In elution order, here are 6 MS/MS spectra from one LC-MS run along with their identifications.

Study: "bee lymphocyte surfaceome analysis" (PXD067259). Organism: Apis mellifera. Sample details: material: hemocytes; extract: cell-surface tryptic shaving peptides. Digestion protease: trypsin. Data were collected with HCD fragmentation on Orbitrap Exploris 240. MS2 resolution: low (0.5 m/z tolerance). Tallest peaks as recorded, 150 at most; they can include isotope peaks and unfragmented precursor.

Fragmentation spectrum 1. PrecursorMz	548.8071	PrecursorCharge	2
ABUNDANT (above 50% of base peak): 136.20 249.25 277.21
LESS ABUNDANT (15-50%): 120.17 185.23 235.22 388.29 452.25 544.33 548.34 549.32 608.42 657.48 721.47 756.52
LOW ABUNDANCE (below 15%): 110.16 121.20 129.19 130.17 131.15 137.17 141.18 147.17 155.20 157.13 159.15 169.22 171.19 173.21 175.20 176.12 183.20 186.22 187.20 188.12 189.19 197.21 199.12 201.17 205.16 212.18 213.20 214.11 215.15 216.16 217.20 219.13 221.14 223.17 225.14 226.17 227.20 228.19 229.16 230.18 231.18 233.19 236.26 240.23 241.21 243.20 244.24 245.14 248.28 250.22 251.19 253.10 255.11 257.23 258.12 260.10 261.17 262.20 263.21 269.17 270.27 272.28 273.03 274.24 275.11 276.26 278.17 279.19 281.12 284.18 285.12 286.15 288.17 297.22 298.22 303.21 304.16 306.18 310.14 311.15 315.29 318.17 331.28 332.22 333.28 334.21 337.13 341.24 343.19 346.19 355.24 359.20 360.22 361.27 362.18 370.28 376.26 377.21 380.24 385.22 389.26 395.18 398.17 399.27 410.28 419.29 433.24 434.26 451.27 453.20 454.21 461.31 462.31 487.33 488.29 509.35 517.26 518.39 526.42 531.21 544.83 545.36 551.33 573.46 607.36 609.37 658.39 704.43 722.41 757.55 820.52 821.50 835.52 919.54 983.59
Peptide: IYVIGVGM[Oxidation]TK
Conf.: 99%
Alternative assignments: none
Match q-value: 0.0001
Interpreted peaks: {"129.19": "y(1)-H2O", "136.20": "imm Y", "147.17": "y(1)", "230.18": "y(2)-H2O", "248.28": "y(2)", "249.25": "a(2)", "277.21": "b(2)", "376.26": "b(3)", "395.18": "y(3)", "452.25": "y(4)", "453.20": "y(4) isotope", "551.33": "y(5)", "608.42": "y(6)", "609.37": "y(6) isotope", "704.43": "y(7)-NH3", "721.47": "y(7)", "722.41": "y(7) isotope", "820.52": "y(8)", "983.59": "y(9)"}

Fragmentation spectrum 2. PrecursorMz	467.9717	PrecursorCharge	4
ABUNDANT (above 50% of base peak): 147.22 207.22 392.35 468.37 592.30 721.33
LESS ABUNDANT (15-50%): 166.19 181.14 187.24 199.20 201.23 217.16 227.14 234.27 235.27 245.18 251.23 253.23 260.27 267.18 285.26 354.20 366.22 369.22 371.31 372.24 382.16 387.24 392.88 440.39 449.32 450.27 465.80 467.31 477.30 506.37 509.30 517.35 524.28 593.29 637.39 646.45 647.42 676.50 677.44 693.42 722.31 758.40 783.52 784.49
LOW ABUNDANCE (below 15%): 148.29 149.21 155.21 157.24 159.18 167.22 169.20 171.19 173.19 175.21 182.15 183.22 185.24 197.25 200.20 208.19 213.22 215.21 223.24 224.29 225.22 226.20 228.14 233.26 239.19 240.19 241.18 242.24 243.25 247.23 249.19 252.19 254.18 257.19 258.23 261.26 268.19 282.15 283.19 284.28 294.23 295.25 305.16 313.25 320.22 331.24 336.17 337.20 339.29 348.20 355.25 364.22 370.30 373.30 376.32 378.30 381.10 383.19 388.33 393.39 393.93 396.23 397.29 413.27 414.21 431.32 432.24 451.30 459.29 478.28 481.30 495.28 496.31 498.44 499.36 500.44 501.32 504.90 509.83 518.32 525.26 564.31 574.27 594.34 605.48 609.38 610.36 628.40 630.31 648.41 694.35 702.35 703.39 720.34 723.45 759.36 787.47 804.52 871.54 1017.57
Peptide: EDLHDEISFHEEQIK
Conf.: 99%
Alternative assignments: none
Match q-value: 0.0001
Interpreted peaks: {"147.22": "y(1)", "217.16": "a(2)", "227.14": "b(2)-H2O", "242.24": "y(2)-H2O", "243.25": "y(2)-NH3", "245.18": "b(2)", "260.27": "y(2)", "388.33": "y(3)", "392.35": "y(6)++", "465.80": "y(7)++", "477.30": "b(4)-H2O", "478.28": "b(4)-H2O isotope", "495.28": "b(4)", "509.30": "y(8)++", "517.35": "y(4)", "518.32": "y(4) isotope", "592.30": "b(5)-H2O", "593.29": "b(5)-H2O isotope", "610.36": "b(5)", "628.40": "y(5)-H2O", "646.45": "y(5)", "721.33": "b(6)-H2O", "722.31": "b(6)-H2O isotope", "783.52": "y(6)", "784.49": "y(6) isotope", "1017.57": "y(8)"}

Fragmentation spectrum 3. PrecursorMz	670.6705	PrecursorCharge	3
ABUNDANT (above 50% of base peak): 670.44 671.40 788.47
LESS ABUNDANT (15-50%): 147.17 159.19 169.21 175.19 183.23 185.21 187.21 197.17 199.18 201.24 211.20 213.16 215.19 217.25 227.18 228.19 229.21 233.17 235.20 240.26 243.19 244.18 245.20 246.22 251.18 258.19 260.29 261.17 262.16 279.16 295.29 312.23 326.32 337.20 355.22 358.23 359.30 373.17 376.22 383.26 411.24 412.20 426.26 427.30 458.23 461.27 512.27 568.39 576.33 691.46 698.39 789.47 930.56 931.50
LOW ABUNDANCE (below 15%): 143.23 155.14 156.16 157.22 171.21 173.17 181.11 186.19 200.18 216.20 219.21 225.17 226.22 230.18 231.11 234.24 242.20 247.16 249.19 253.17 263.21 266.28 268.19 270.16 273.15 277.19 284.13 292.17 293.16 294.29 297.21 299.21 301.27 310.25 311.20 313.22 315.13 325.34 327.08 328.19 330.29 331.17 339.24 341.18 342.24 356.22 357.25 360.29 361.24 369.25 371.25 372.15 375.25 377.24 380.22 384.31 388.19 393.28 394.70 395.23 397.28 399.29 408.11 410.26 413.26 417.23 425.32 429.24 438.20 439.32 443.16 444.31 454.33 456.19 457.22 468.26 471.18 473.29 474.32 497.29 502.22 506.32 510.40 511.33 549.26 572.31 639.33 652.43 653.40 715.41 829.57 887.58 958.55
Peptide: LMQEPVPGISAVPDDTNAR
Conf.: 99%
Alternative assignments: none
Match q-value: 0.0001
Interpreted peaks: {"175.19": "y(1)", "373.17": "b(3)", "461.27": "y(4)", "502.22": "b(4)", "576.33": "y(5)", "691.46": "y(6)", "698.39": "b(6)", "788.47": "y(7)", "789.47": "y(7) isotope", "887.58": "y(8)", "958.55": "y(9)"}

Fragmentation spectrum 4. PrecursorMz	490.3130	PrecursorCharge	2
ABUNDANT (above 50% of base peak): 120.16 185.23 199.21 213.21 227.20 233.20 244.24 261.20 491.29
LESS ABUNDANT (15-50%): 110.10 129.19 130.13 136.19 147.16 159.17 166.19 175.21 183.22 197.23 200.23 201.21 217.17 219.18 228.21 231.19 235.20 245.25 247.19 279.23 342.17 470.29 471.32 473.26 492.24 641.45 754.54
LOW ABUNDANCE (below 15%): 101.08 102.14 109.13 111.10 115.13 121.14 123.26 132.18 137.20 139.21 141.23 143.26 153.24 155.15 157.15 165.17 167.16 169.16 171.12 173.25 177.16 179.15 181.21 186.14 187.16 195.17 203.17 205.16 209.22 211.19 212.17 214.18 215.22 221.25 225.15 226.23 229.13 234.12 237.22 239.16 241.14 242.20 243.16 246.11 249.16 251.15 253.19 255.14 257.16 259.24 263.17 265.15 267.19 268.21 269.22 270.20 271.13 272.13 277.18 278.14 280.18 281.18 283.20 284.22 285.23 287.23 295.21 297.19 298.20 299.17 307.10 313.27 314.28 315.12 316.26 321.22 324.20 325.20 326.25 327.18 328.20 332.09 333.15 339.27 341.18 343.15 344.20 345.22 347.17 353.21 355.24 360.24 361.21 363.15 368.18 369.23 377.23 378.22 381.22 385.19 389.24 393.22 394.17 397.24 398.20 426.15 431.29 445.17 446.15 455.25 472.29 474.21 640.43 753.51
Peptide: LLLGIPEPK
Conf.: 90%
Alternative assignments: none
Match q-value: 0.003
Interpreted peaks: {"147.16": "y(1)", "199.21": "a(2)", "209.22": "b(2)-H2O", "227.20": "b(2)", "244.24": "y(2)", "397.24": "b(4)", "470.29": "y(4)", "640.43": "y(6)", "753.51": "y(7)"}

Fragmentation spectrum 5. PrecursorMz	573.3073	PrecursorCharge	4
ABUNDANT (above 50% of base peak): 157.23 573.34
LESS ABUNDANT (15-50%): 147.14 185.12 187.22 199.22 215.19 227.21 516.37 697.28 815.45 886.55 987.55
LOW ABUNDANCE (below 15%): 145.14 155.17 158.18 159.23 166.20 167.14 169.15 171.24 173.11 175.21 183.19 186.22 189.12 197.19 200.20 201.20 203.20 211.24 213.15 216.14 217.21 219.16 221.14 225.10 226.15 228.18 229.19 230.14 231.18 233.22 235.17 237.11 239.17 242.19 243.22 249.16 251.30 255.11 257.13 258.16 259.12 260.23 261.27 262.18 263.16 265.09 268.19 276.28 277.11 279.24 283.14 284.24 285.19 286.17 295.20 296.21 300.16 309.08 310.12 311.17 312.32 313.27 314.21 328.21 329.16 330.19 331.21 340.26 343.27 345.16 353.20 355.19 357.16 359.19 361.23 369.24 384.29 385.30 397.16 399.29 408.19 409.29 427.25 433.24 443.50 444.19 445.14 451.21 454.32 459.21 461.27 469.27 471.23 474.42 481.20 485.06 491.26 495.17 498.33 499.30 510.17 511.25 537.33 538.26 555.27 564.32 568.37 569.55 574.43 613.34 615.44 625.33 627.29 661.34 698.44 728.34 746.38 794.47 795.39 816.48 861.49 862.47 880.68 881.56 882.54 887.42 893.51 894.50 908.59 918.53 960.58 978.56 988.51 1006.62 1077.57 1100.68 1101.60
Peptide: ALVFHPTDPVLITASDDHTLK
Conf.: 99%
Alternative assignments: none
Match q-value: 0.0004
Interpreted peaks: {"147.14": "y(1)", "157.23": "a(2)", "185.12": "b(2)", "260.23": "y(2)", "361.23": "y(3)", "498.33": "y(4)", "568.37": "b(5)", "613.34": "y(5)", "728.34": "y(6)", "815.45": "y(7)", "816.48": "y(7) isotope", "881.56": "b(8)", "882.54": "b(8) isotope", "886.55": "y(8)", "887.42": "y(8) isotope", "960.58": "b(9)-H2O", "978.56": "b(9)", "987.55": "y(9)", "988.51": "y(9) isotope", "1077.57": "b(10)", "1100.68": "y(10)", "1101.60": "y(10) isotope"}

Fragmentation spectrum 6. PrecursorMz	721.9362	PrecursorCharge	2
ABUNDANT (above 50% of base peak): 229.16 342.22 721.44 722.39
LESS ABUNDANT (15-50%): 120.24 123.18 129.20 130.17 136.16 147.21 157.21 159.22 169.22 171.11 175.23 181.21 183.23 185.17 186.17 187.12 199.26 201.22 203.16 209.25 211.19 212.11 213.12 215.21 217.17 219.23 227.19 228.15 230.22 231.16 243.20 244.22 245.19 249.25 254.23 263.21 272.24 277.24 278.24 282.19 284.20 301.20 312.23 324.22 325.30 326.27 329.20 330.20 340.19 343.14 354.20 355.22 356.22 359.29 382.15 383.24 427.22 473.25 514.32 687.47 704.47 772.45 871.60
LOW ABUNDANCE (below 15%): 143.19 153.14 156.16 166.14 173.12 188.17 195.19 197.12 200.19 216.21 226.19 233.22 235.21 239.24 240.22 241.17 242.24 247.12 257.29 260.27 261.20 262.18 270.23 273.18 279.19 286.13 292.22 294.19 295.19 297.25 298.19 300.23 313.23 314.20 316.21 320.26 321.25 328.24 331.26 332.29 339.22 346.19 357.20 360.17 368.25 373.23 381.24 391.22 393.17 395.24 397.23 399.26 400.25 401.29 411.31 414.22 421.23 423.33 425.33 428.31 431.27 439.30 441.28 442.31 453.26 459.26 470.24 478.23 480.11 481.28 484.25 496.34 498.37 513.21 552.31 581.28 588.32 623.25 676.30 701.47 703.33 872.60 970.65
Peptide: DLLMVVALSQLIK
Conf.: 99%
Alternative assignments: none
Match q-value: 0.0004
Interpreted peaks: {"129.20": "y(1)-H2O", "147.21": "y(1)", "201.22": "a(2)", "211.19": "b(2)-H2O", "229.16": "b(2)", "260.27": "y(2)", "324.22": "b(3)-H2O", "342.22": "b(3)", "373.23": "y(3)", "473.25": "b(4)", "588.32": "y(5)", "701.47": "y(6)", "772.45": "y(7)", "871.60": "y(8)", "970.65": "y(9)"}